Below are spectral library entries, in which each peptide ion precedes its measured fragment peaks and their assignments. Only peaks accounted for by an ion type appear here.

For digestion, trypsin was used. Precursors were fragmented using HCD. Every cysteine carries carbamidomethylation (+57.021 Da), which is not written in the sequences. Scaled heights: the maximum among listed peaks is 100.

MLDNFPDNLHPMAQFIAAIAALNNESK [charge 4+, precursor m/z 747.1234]
846.4328   100 "y(8)"; 775.3951   81 "y(7)"; 704.3571   51 "y(6)"; 591.2739   45 "y(5)"; 886.4022   38 "b(15)^2"; 812.8680   34 "b(14)^2"; 217.1373   33 "a(2)"; 621.2711   27 "b(5)"; 959.5171   23 "y(9)"; 577.2701   19 "int(PDNLH)"
1101.5917   18 "y(11)"; 477.2310   18 "y(4)"; 1030.5542   15 "y(10)"; 234.1452   13 "y(2)"; 245.1320   12 "b(2)"; 574.2478   12 "y(5)-NH3"; 877.8904   12 "b(15)-NH3^2"; 474.2023   12 "b(4)"; 256.1657   11 "int(IAA)"; 230.0774   10 "int(DN)"
804.3558   10 "b(14)-NH3^2"; 360.1585   9 "b(3)"; 604.2441   9 "b(5)-NH3"; 377.1461   9 "int(DNF)"; 758.3683   8 "y(7)-NH3"; 345.1776   7 "y(3)-H2O"; 829.4042   7 "y(8)-NH3"; 978.4641   7 "b(17)^2"; 942.9453   7 "b(16)^2"; 749.3420   6 "b(13)^2 13C"
1013.9850   6 "b(18)^2"; 358.1348   6 "int(NNE)"; 575.2621   6 "int(PMAQF)"; 229.0944   6 "int(NN)"; 343.1613   6 "int(LDN)"; 490.2325   5 "int(LDNF)"; 327.1316   5 "int(PDN)"; 460.2032   5 "y(4)-NH3"; 428.1979   5 "int(PMAQ)"; 748.8395   5 "b(13)^2"
363.1877   5 "y(3)"; 1624.7264   4 "b(14)"; 457.1780   4 "b(4)-NH3"; 228.1343   4 "int(NL)"; 969.9440   4 "b(17)-NH3^2"; 327.2011   4 "int(AAIA)"; 1197.5283   4 "b(10)"; 471.2198   4 "int(LNNE)"; 233.1655   4 "int(FI-CO)"; 261.1598   3 "int(FI)"
244.0931   3 "int(NE)"
Confidence: secure

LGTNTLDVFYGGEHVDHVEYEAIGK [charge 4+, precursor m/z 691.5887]
820.3914   100 "y(15)^2"; 901.9219   96 "y(16)^2"; 204.1347   72 "y(2)"; 975.4536   64 "y(17)^2"; 1082.5078   36 "y(19)^2"; 317.2184   32 "y(3)"; 388.2567   32 "y(4)"; 216.0978   32 "int(TN)"; 680.3591   31 "y(6)"; 1160.5575   29 "y(10)"
330.1671   28 "int(TLD)"; 215.1388   28 "int(TL)"; 469.2429   26 "b(5)-H2O"; 698.8462   24 "y(12)^2"; 283.1442   24 "int(FY-CO)"; 796.4224   23 "b(8)-H2O"; 908.4676   22 "y(8)"; 1024.9983   22 "y(18)^2"; 715.3630   21 "b(7)"; 1139.5554   20 "y(20)^2 13C"
517.2996   20 "y(5)"; 201.1238   19 "int(LD-CO)"; 697.3509   19 "b(7)-H2O"; 792.3793   19 "y(7)-NH3"; 229.1189   18 "int(LD)"; 797.4122   18 "b(8)-NH3"; 215.1030   18 "int(DV)"; 1045.5297   17 "y(9)"; 364.1500   17 "int(YEA)"; 601.6180   17 "y(16)^3"
791.8781   16 "y(14)^2"; 197.1287   15 "int(TL-H2O)"; 650.6410   15 "y(17)^3"; 1259.6278   13 "y(11)"; 352.1615   13 "int(HVD)"; 198.0877   13 "int(TN-H2O)"; 1139.0499   13 "y(20)^2"; 811.3864   13 "y(15)-H2O^2"; 272.1608   12 "b(3)"; 381.1535   11 "int(GGEH)"
487.2527   11 "b(5)"; 311.1371   11 "int(FY)"; 966.4547   11 "y(17)-H2O^2"; 374.1680   11 "int(GTNT)"
Confidence: secure

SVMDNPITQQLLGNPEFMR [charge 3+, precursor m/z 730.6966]
850.3884   100 "y(7)"; 963.4728   59 "y(8)"; 679.3232   50 "y(5)"; 159.1130   37 "a(2)"; 1076.5592   25 "y(9)"; 187.1080   21 "b(2)"; 175.1195   18 "y(1)"; 793.3604   16 "y(6)"; 453.2278   15 "y(3)"; 183.1496   15 "int(PI-CO)"
547.2176   12 "b(5)"; 1204.6132   11 "y(10)"; 340.1652   11 "y(5)^2"; 230.1139   10 "int(TQ)"; 361.1181   10 "int(MDN)"; 211.1448   10 "int(PI)"; 662.2976   10 "y(5)-NH3"; 374.1706   9 "int(PEF)"; 358.1722   9 "int(TQQ)"; 568.3085   7 "int(PITQQ)"
294.1815   7 "int(PIT-H2O)"; 306.1593   6 "y(2)"; 227.1029   6 "int(PE)"; 1114.5198   6 "b(10)"; 582.2678   6 "y(4)"; 776.3362   6 "y(6)-NH3"; 757.3531   6 "b(7)"; 433.1740   5 "b(4)"; 644.2725   5 "b(6)"; 212.1035   5 "int(NP)"
312.1920   4 "int(PIT)"; 247.0743   4 "int(MD)"; 242.1502   4 "int(QL)"; 325.1887   4 "int(NPI)"; 230.0788   4 "int(DN)"; 199.1080   4 "int(PE-CO)"; 458.1701   4 "int(MDNP)"; 833.3608   4 "y(7)-NH3"; 257.1247   4 "int(QQ)"; 436.2037   3 "y(3)-NH3"
214.1550   3 "int(QL-CO)"; 415.1640   3 "b(4)-H2O"; 318.1509   3 "b(3)"; 398.1688   3 "int(GNPE)"
Confidence: secure

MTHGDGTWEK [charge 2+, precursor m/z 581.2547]
110.0718   100 "H immonium"; 465.2101   80 "y(8)^2"; 147.1130   73 "y(1)"; 129.1026   63 "y(1)-H2O"; 84.0816   53 "K-NH3 immonium"; 792.3502   51 "y(7)"; 130.0866   46 "y(1)-NH3"; 159.0923   38 "W immonium"; 258.1452   31 "y(2)-H2O"; 276.1570   27 "y(2)"
104.0533   24 "M immonium"; 102.0556   22 "E immonium"; 929.4037   20 "y(8)"; 84.0454   18 "E-H2O immonium"; 205.1015   15 "a(2)"; 515.7364   14 "y(9)^2"; 352.1435   13 "b(3)-H2O"; 682.2639   12 "b(7)-H2O"; 563.2906   12 "y(4)"; 700.2722   12 "b(7)"
620.3073   10 "y(5)"; 886.3492   7 "b(8)"; 462.2367   7 "y(3)"; 88.0398   7 "D immonium"; 370.1542   6 "b(3)"; 233.0956   6 "b(2)"
Confidence: secure